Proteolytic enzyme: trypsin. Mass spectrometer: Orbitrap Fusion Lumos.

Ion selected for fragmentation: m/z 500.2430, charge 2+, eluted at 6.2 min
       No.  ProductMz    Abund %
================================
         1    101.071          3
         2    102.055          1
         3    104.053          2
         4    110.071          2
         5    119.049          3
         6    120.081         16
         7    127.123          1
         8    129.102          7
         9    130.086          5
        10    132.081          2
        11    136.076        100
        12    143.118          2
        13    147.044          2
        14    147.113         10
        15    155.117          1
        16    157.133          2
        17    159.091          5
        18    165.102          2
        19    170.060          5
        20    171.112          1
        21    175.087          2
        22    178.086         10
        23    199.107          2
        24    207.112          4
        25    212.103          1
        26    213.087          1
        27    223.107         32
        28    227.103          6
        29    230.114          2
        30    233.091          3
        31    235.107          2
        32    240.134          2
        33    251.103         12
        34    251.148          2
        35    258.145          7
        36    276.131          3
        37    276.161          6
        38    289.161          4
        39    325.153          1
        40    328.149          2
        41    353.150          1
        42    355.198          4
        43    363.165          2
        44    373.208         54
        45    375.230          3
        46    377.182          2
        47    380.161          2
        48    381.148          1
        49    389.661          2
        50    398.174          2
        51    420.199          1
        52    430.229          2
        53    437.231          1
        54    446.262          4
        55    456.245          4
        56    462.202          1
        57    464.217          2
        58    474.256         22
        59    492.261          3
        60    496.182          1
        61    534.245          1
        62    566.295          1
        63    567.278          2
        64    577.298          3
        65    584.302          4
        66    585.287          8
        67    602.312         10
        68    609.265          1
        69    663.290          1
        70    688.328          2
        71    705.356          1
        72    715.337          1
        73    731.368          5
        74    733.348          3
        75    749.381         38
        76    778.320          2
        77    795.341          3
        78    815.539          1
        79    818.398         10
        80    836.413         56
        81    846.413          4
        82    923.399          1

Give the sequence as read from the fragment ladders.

Neutral precursor mass: 998.471 Da, from m/z 500.2430 at charge 2+.

Starting from water plus a proton (19.018), the y series reads from the C-terminus:
y1 147.113: +128.095 = K
y3 373.208: +226.095 = a gap that could be E + P
y4 474.256: +101.048 = T
y5 602.312: +128.056 = Q
y6 749.381: +147.069 = F
y7 836.413: +87.032 = S
From the last y ion to the whole peptide (MH+): 163.07 = Y

b series from the N-terminal end, starting value H+ (1.007):
b2 251.103: +250.096 = a gap that could be S + Y
b3 398.174: +147.071 = F

Together the steps give YSFQT<gap 226.095>K, with each open stretch written as its mass.

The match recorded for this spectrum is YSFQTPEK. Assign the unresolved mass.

Gap 226.095 -> PE (226.095)
The peptide's calculated mass is 998.471 Da.

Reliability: 99%
Matched peaks:
- immonium Q, 101.071
- immonium E, 102.055
- immonium F, 120.081
- y1-H2O, 129.102
- y1-NH3, 130.086
- immonium Y, 136.076
- y1, 147.113
- int. TP-CO, 171.112
- int. TP, 199.107
- int. SF-CO, 207.112
- int. QT-H2O, 212.103
- a2, 223.107
- int. PE, 227.103
- int. QT, 230.114
- b2-H2O, 233.091
- int. SF, 235.107
- b2, 251.103
- y2-H2O, 258.145
- int. TPE, 328.149
- y3-H2O, 355.198
- int. SFQ, 363.165
- y3, 373.208
- int. FQT, 377.182
- b3-H2O, 380.161
- b3, 398.174
- y4-H2O, 456.245
- y4, 474.256
- y5-H2O, 584.302
- y5-NH3, 585.287
- y5, 602.312
- b5-H2O, 609.265
- y6-H2O, 731.368
- y6, 749.381
- y7-H2O, 818.398
- y7, 836.413